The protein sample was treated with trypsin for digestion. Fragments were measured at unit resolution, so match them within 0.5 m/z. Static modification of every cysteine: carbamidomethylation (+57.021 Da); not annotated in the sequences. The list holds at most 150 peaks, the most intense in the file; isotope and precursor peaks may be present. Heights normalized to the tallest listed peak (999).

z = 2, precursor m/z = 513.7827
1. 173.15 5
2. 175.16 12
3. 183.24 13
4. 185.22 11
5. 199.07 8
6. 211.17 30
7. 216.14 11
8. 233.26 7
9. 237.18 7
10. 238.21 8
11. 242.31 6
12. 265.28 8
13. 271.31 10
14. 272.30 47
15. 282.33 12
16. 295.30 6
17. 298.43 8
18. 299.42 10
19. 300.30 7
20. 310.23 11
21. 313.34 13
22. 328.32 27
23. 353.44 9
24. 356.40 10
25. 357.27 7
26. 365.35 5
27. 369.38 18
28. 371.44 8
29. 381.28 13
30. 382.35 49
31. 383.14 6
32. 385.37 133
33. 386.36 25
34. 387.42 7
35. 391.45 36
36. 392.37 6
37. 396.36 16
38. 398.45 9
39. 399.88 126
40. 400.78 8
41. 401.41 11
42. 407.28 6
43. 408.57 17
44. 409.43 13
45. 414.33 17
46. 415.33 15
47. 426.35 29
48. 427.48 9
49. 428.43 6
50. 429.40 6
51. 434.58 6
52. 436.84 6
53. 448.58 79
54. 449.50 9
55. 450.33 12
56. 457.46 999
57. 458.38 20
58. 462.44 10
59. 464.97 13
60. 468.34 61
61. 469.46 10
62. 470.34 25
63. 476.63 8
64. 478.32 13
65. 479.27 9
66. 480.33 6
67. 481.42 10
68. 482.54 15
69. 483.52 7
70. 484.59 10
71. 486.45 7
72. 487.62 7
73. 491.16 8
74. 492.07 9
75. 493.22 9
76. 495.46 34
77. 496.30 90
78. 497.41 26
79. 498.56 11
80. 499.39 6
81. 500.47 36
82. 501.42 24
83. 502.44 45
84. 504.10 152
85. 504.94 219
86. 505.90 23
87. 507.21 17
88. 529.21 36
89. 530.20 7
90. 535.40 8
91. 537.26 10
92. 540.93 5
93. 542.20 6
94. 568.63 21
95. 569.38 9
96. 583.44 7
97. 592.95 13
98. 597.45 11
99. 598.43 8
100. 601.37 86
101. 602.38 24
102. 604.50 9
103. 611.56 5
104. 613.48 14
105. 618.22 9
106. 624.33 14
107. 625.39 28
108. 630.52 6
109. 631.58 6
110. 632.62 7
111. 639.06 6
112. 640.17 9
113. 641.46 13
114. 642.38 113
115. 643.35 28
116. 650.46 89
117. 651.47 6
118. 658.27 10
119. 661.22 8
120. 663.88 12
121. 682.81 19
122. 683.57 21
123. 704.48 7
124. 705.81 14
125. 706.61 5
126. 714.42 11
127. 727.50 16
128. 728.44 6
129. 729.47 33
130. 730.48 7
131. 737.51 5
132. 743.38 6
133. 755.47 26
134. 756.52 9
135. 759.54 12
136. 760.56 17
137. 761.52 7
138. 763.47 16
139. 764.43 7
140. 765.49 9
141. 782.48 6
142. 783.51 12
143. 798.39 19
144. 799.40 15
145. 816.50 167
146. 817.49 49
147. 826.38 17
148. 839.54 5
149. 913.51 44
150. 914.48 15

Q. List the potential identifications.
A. IPSQTDIPR (0.99)

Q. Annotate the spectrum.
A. 272.30 -> y(2); 385.37 -> y(3); 500.47 -> y(4); 601.37 -> y(5); 729.47 -> y(6); 816.50 -> y(7); 913.51 -> y(8); 457.46 -> y(8)++; 211.17 -> b(2); 426.35 -> b(4); 642.38 -> b(6); 755.47 -> b(7); 399.88 -> y(7)-H2O++; 625.39 -> b(6)-NH3; 504.94 -> parent-H2O++; 386.36 -> y(3) iso1; 427.48 -> b(4) iso1; 602.38 -> y(5) iso1; 643.35 -> b(6) iso1; 730.48 -> y(6) iso1; 756.52 -> b(7) iso1; 817.49 -> y(7) iso1; 914.48 -> y(8) iso1

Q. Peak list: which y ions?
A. y2, y3, y4, y5, y6, y7 and y8.

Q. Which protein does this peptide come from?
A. Dipeptidase (CGI_10017778, K1QAA3), residues 131 to 139 (shared; other genes: 3).

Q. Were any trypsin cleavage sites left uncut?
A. None were missed.

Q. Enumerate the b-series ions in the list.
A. b2, b4, b6 and b7.